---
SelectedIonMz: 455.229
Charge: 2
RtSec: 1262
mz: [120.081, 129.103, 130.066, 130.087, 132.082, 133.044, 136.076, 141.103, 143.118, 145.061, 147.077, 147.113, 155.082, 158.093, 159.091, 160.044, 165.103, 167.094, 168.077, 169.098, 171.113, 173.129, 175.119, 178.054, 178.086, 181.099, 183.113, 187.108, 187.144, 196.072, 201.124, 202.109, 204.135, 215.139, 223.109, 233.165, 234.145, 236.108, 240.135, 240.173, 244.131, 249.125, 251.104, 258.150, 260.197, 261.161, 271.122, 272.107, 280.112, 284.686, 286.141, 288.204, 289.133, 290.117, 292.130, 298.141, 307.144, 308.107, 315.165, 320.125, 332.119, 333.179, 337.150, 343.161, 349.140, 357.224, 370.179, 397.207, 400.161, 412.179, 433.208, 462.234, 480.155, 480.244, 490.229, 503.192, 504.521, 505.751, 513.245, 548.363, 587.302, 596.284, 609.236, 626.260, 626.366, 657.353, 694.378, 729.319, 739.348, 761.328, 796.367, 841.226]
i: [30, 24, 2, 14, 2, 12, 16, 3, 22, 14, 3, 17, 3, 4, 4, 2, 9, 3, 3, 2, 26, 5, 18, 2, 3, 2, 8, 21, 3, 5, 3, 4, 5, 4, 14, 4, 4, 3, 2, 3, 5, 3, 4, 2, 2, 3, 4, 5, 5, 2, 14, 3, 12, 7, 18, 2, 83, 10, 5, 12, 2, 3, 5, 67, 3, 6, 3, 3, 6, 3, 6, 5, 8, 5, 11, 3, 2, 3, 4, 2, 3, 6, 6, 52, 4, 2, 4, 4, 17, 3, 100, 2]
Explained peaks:
mz,ion
120.081,immonium F
129.103,y1-H2O
130.087,y1-NH3
133.044,immonium C(cam)
143.118,a2
147.113,y1
171.113,b2
280.112,internal FC[Carbamidomethyl]-CO
286.141,internal LD[Carbamidomethyl]
289.133,y2-H2O
290.117,y2-NH3
292.130,internal D[Carbamidomethyl]F-CO
307.144,y2
308.107,internal FC[Carbamidomethyl]
320.125,internal D[Carbamidomethyl]F
343.161,internal GLD[Carbamidomethyl]
370.179,y5++
433.208,internal LD[Carbamidomethyl]F
480.155,internal D[Carbamidomethyl]FC[Carbamidomethyl]
490.229,internal GLD[Carbamidomethyl]F
609.236,y4-NH3
626.260,y4
739.348,y5
796.367,y6
Candidate sequences:
#1 IGLD[Carbamidomethyl]FC[Carbamidomethyl]K	75%
Measured neutral mass: 908.443 Da

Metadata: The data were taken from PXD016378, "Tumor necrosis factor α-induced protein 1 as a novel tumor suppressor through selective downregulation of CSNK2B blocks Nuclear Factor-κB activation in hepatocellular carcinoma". The sample originates from Homo sapiens. Anti-Myc co-immunoprecipitation from MHCC97H cells expressing Myc-TNFAIP1; SDS-PAGE, gel slices reduced (DTT), alkylated (IAM), trypsin digested, C18 desalted; EASY-nLC 1200 with Q Exactive HF-X. Sample conditions: strain: MHCC97H; material: cells; genotype: overexpression of Myc-tagged TNFAIP1; treatment: anti-Myc co-immunoprecipitation; extract: anti-Myc pull-down, in-gel tryptic digest. Protease for the digest: trypsin. Mass spectrometer Q Exactive HF-X, fragmentation HCD.